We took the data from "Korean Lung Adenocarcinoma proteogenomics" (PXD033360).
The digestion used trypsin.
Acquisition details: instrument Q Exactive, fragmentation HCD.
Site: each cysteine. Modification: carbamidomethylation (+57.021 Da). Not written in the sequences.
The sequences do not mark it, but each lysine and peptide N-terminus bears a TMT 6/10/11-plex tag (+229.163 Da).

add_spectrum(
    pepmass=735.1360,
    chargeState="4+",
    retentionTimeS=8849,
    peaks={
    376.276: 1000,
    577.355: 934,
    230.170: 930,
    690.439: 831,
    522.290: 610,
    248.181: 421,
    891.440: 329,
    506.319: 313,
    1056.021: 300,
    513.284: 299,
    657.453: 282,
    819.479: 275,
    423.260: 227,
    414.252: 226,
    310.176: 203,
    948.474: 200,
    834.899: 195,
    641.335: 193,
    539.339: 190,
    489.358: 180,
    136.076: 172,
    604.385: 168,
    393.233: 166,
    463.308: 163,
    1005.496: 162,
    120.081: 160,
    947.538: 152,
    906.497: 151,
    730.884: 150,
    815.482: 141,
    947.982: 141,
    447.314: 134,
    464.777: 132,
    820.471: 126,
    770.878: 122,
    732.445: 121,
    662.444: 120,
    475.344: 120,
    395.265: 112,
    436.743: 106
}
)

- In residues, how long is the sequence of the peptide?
  The peptide is 20 residues long.

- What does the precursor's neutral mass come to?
  2936.515 Da, which is the difference m/z − 1.00728 multiplied by 4.

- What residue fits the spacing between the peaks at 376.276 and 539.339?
  gap=163.063; residue=tyrosine (Y); residue mass=163.063

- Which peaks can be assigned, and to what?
  376.276 y1
539.339 y2
641.335 y8 2+
834.899 y11 2+
891.440 y12 2+
947.982 y13 2+
1005.496 y14 2+
1056.021 y15 2+
393.233 b1
506.319 b2
577.355 b3
690.439 b4
414.252 b5 2+
464.777 b6 2+
522.290 b7 2+
513.284 b7-H2O 2+
662.444 a4
730.884 precursor-NH3 4+
136.076 imm(Y)
230.170 cleaved tag

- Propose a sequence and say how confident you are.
  YLALHTDLLEEEARQEEEYK - very high

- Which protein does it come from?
  Splicing factor, suppressor of white-apricot homolog (SFSWAP, Q12872), residues 115 to 134.

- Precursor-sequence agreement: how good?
  Error -0.8 ppm vs. calculated m/z 735.1366.

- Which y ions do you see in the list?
  y1, y2, y8, y11, y12, y13, y14 and y15.